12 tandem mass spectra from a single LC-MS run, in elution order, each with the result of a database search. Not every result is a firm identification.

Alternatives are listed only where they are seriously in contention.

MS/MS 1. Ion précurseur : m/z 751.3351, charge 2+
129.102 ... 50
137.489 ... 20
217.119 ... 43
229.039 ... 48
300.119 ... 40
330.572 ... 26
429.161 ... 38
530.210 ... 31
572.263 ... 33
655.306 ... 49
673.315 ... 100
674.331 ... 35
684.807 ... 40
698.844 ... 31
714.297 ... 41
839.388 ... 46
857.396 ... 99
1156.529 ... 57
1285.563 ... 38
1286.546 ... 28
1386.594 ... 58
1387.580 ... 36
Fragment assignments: 217.119 is y2 +TP, 572.263 is b6, 673.315 is b7 +T, 857.396 is b9 +PS, 1156.529 is b12 +PSN(+0.98), 1285.563 is b13 +E, 1386.594 is b14 +T, 530.210 is y5-H2O, 714.297 is y7-H2O, 655.306 is b7-H2O, 839.388 is b9-H2O, 684.807 is b14-H2O^2, 300.119 is int. PSN(+0.98), 429.161 is int. PSN(+0.98)E
Putative IDs:
1. KAEDGATPSPSN(+0.98)ETP	very likely
Modified residues: deamidation on N12; Cleavages seen: 6 of 14

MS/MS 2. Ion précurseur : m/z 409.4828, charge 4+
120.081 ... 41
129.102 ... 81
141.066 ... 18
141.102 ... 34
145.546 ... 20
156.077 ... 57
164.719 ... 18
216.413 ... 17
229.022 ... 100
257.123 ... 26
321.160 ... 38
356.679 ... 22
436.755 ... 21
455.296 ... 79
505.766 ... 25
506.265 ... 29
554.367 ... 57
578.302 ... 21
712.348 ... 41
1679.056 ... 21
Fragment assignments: 156.077 is y1 +H, 321.160 is y4^2 +H(+57.02)KY, 712.348 is y5 +A, 356.679 is y5^2, 505.766 is y8^2 +NAL, 455.296 is b5, 554.367 is b6 +V, 257.123 is int. ANA, 506.265 is y8^2 13C
Putative IDs:
1. KVVAGVANALAH(+57.02)KYH	long shot
2. KVVAGVANALAHK(+57.02)YH	long shot
The peaks do not settle the modification site.

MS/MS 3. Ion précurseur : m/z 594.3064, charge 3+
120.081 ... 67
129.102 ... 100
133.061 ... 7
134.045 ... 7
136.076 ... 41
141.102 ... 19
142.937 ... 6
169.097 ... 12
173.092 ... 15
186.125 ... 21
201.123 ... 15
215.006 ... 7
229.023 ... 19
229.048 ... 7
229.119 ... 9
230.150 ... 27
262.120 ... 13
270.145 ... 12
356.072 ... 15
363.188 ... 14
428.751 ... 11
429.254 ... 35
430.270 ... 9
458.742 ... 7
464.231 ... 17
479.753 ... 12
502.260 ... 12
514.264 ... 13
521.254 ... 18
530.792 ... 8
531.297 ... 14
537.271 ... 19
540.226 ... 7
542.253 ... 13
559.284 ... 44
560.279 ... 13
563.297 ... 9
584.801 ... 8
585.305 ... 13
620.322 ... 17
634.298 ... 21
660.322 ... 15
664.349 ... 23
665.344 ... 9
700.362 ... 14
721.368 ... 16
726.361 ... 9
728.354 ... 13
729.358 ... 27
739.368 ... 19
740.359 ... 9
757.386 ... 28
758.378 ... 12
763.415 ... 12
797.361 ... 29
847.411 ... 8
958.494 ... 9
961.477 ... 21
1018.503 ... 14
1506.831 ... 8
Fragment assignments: 134.045 is y1 +D, 363.188 is y3 +KT, 464.231 is y4 +T, 563.297 is y5 +V, 664.349 is y6 +T, 763.415 is y7 +V, 186.125 is b1 +(+57.02)-K, 559.284 is b6, 757.386 is b8 +PT, 1018.503 is b10 +FN, 173.092 is y3-H2O^2, 542.253 is b6-NH3, 739.368 is b8-H2O, 740.359 is b8-NH3, 270.145 is int. APT, 430.270 is int. TVTK, 120.081 is imm F
Putative IDs:
1. (+57.02)-KSTGGAPTFNVTVTKTD	toss-up
2. K(+57.02)STGGAPTFNVTVTKTD	long shot
The peaks do not settle the modification site.

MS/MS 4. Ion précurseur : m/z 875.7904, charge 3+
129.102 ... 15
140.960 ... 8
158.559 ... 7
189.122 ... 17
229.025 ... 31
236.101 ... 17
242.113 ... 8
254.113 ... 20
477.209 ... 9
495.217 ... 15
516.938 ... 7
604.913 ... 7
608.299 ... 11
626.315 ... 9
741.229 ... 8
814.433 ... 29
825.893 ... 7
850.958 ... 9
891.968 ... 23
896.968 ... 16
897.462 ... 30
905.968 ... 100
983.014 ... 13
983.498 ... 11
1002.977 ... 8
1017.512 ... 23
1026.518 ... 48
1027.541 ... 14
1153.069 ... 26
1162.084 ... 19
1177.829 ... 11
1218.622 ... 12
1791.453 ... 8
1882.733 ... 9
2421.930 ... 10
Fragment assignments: 189.122 is y2 +VA, 814.433 is y9, 905.968 is b18^2, 983.014 is b20^2 +PG, 1026.518 is b21^2 +S, 1162.084 is b24^2 +PSS, 1218.622 is b25^2 +I, 896.968 is b18-H2O^2, 897.462 is b18-NH3^2, 1017.512 is b21-H2O^2, 1153.069 is b24-H2O^2, 242.113 is int. SPG
Putative IDs:
1. KQPLTSPGSVSPSRDSSVPGSPSSIVA at M+1	toss-up

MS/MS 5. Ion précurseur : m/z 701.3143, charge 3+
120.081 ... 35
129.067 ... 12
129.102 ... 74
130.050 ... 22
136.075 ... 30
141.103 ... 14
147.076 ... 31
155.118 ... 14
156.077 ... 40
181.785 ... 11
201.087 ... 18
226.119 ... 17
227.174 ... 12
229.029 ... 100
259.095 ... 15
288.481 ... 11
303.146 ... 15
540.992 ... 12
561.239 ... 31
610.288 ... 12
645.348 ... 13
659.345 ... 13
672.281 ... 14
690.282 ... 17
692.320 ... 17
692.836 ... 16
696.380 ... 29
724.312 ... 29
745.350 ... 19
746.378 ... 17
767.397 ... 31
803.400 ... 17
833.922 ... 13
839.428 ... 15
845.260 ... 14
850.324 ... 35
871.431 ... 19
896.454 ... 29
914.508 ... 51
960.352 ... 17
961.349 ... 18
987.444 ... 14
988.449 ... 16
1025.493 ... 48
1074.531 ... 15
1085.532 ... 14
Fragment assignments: 156.077 is y1 +H, 303.146 is y2 +F, 561.239 is y5 +GNS, 690.282 is y6 +E, 850.324 is y7 +C(+57.02), 696.380 is b5, 767.397 is b6 +A, 896.454 is b7 +E, 1025.493 is b8 +E, 672.281 is y6-H2O, 960.352 is y8-H2O, 961.349 is y8-NH3, 120.081 is imm F, 136.075 is imm Y
Putative IDs:
1. (+57.02)-KTVYFAEEVQC(+57.02)EGNSFH	long shot
2. K(+57.02)TVYFAEEVQC(+57.02)EGNSFH	long shot
3. KTVYFAE(+57.02)EVQC(+57.02)EGNSFH	long shot
The peaks do not settle the modification site.

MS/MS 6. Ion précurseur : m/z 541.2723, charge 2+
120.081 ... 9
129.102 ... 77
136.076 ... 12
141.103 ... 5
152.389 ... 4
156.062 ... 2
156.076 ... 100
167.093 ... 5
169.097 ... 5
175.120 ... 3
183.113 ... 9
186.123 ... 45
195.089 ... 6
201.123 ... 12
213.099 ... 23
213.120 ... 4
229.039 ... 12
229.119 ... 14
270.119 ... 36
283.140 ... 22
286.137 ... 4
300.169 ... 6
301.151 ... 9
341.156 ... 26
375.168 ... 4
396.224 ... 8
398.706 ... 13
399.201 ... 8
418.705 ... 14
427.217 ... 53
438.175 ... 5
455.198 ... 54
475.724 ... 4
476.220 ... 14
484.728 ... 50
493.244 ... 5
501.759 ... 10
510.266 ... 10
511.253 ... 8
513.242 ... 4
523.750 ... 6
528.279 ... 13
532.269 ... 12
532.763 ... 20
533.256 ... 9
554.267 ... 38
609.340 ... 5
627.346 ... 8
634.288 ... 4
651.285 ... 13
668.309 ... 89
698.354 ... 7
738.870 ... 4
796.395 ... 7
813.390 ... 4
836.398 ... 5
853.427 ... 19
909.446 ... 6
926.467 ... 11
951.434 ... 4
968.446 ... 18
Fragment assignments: 156.076 is y1 +H, 213.099 is y2 +G, 270.119 is y3 +G, 341.156 is y4 +A, 455.198 is y5 +N, 554.267 is y6 +V, 668.309 is y7 +N, 796.395 is y8 +K, 398.706 is y8^2, 853.427 is y9 +G, 427.217 is y9^2, 968.446 is y10 +D, 484.728 is y10^2, 229.119 is b2 +LD, 286.137 is b3 +G, 528.279 is b5 +KN, 627.346 is b6 +V, 926.467 is b10, 195.089 is y2-H2O, 438.175 is y5-NH3, 651.285 is y7-NH3, 836.398 is y9-NH3, 418.705 is y9-NH3^2, 951.434 is y10-NH3, 475.724 is y10-H2O^2, 476.220 is y10-NH3^2, 396.224 is b4-H2O, 510.266 is b5-H2O, 511.253 is b5-NH3, 609.340 is b6-H2O, 909.446 is b10-NH3, 201.123 is a2, 532.269 is precursor-H2O^2, 532.763 is precursor-NH3^2, 186.123 is int. GK, 301.151 is int. DGK
Putative IDs:
1. LDGKNVNAGGH	near certain
Modified residues: none; Cleavages seen: 10 of 10

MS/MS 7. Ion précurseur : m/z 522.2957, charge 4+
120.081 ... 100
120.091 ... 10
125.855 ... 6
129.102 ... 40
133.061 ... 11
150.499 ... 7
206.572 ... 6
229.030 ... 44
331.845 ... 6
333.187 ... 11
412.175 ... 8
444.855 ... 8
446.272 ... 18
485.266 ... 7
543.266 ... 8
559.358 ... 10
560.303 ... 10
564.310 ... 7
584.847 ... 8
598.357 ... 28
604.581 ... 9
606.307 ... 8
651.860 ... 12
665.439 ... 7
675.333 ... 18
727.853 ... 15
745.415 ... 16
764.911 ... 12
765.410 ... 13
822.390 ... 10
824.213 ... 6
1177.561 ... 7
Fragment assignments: 333.187 is y3 +TRG, 446.272 is y4 +L, 559.358 is y5 +L, 485.266 is b4, 598.357 is b5 +L, 745.415 is b6 +F, 120.081 is imm F
Putative IDs:
1. KE(+57.02)GLLFEGRITPELLTRG	long shot
2. (+57.02)-KEGLLFEGRITPELLTRG	long shot
The peaks do not settle the modification site.

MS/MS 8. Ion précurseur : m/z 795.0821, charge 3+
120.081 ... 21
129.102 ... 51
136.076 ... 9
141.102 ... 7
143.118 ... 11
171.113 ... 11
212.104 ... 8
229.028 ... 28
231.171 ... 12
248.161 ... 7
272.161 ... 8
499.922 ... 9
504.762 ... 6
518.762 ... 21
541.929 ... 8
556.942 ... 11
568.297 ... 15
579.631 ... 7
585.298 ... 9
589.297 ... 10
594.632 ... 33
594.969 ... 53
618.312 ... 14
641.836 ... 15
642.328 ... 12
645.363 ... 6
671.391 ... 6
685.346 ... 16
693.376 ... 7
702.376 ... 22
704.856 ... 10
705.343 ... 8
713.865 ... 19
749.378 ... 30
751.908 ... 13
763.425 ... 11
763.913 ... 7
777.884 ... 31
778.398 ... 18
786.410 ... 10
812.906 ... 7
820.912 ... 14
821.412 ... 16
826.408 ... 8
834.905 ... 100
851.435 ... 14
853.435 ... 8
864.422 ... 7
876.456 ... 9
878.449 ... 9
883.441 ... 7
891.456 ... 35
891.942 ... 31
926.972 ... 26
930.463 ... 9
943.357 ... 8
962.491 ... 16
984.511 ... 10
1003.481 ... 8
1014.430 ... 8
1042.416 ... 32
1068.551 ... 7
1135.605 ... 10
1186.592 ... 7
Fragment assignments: 231.171 is y2 +LV, 851.435 is b7, 518.762 is b10^2 +GGA, 1135.605 is b11 +V, 568.297 is b11^2, 641.836 is b12^2 +F, 685.346 is b13^2 +S, 713.865 is b14^2 +G, 749.378 is b15^2 +A, 777.884 is b16^2 +G, 834.905 is b17^2 +N, 891.456 is b18^2 +I, 926.972 is b19^2 +A, 962.491 is b20^2 +A, 704.856 is b14-H2O^2, 705.343 is b14-NH3^2, 826.408 is b17-NH3^2, 143.118 is int. LG-CO, 171.113 is int. LG, 272.161 is int. TGL, 120.081 is imm F
Putative IDs:
1. KEQASH(+57.02)LGGAVFSGAGNIAAATGLV	toss-up
2. KE(+57.02)QASHLGGAVFSGAGNIAAATGLV	long shot
The peaks do not settle the modification site.

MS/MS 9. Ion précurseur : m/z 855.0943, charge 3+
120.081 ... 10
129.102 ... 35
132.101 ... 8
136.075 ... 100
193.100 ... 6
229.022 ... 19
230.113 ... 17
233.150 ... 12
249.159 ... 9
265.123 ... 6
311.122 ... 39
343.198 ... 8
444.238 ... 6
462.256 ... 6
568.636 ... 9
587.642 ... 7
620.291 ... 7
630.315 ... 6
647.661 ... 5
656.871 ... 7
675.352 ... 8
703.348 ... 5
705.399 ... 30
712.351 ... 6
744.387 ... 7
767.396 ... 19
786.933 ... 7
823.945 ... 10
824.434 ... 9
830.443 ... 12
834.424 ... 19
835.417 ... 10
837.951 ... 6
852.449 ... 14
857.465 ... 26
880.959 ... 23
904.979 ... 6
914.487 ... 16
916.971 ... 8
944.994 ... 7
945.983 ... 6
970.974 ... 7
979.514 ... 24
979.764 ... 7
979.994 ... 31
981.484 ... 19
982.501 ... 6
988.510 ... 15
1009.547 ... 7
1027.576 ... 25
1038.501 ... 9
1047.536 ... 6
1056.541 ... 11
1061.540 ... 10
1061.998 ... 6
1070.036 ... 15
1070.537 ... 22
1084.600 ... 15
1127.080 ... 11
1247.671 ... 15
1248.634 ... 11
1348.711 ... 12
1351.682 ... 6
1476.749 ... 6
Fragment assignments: 311.122 is y2 +YE, 620.291 is b5, 834.424 is b7 +TL, 981.484 is b8 +F, 1038.501 is b9 +G, 767.396 is b14^2, 823.945 is b15^2 +I, 852.449 is b16^2 +G, 880.959 is b17^2 +G, 944.994 is b19^2 +AG, 988.510 is b20^2 +S, 1070.036 is b21^2 +Y, 979.514 is b20-H2O^2, 979.994 is b20-NH3^2, 1061.540 is b21-NH3^2, 120.081 is imm F, 136.075 is imm Y, 1070.537 is b21^2 13C
Putative IDs:
1. KPC(+57.02)YATLFGPKGVNIGGAGSYIYE at M+1	near certain
Modified residues: carbamidomethylation on C3; Cleavages seen: 12 of 23

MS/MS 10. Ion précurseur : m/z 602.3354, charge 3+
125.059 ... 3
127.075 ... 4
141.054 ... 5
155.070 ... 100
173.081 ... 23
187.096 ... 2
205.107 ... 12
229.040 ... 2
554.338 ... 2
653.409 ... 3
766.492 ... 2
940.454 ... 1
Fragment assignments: 940.454 is y8, 554.338 is b5, 653.409 is b6 +V, 766.492 is b7 +L
Putative IDs:
1. RLLGNVLVC(+57.02)VLAHHFG	very likely
Modified residues: carbamidomethylation on C9; Cleavages seen: 4 of 15

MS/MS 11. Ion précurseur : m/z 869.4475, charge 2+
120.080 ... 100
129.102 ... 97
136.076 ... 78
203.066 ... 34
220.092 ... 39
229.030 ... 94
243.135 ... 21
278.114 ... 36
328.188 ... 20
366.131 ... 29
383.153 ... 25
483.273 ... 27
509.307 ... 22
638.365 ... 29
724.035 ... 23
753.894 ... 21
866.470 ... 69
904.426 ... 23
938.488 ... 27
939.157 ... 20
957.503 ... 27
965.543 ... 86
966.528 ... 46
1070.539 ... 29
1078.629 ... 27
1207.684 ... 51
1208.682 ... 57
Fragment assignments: 220.092 is y2 +NS, 383.153 is y3 +Y, 638.365 is b6, 866.470 is b8 +LD, 965.543 is b9 +V, 483.273 is b9^2, 1078.629 is b10 +L, 1207.684 is b11 +E, 203.066 is y2-NH3, 366.131 is y3-NH3, 243.135 is int. LE, 278.114 is int. YN, 328.188 is int. VLD, 509.307 is int. PQAVL, 120.080 is imm F, 136.076 is imm Y, 1208.682 is b11 13C
Putative IDs:
1. KNPQAVLDVLEFYNS at M+1	near certain
Modified residues: none; Cleavages seen: 7 of 14

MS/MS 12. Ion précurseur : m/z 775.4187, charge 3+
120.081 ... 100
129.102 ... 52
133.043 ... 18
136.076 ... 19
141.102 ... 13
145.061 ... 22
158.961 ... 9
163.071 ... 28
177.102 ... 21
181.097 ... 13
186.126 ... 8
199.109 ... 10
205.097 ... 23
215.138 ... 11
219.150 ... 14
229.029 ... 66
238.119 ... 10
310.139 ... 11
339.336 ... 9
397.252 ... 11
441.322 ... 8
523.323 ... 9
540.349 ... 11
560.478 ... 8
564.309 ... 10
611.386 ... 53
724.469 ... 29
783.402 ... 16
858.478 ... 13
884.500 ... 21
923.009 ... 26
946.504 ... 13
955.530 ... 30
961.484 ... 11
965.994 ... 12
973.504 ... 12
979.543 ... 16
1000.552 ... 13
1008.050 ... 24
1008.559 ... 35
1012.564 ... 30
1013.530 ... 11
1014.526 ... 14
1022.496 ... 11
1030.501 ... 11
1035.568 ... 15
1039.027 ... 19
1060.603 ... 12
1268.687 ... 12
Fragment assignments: 163.071 is y2 +GS, 310.139 is y3 +F, 186.126 is b1 +(+57.02)-K, 540.349 is b5, 611.386 is b6 +A, 724.469 is b7 +I, 884.500 is b8 +C(+57.02), 955.530 is b9 +A, 1012.564 is b10 +G, 858.478 is b17^2, 923.009 is b18^2 +E, 979.543 is b19^2 +I, 1008.050 is b20^2 +G, 145.061 is y2-H2O, 523.323 is b5-NH3, 177.102 is int. GF-CO, 181.097 is int. PT-H2O, 199.109 is int. PT, 205.097 is int. GF, 120.081 is imm F, 133.043 is imm C(cam), 1008.559 is b20^2 13C
Putative IDs:
1. (+57.02)-KGLIAAIC(+57.02)AGPTALLAHEIGFGS	long shot
2. K(+57.02)GLIAAIC(+57.02)AGPTALLAHEIGFGS	long shot
The peaks do not settle the modification site.

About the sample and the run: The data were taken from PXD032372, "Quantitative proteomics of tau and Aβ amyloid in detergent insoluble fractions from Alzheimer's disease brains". Taxonomy: Homo sapiens. 1% sarkosyl extraction of frontal cortex, 100,000g pellet, trypsin or Lys-N digestion, stable isotope labelled standards, label-free LC-MS/MS on Orbitrap. Recorded for this sample: material: frontal cortex; clinical group: Alzheimer's disease. Proteolytic enzyme: Lys-N. Spectra were acquired by HCD fragmentation; the instrument was Orbitrap Eclipse.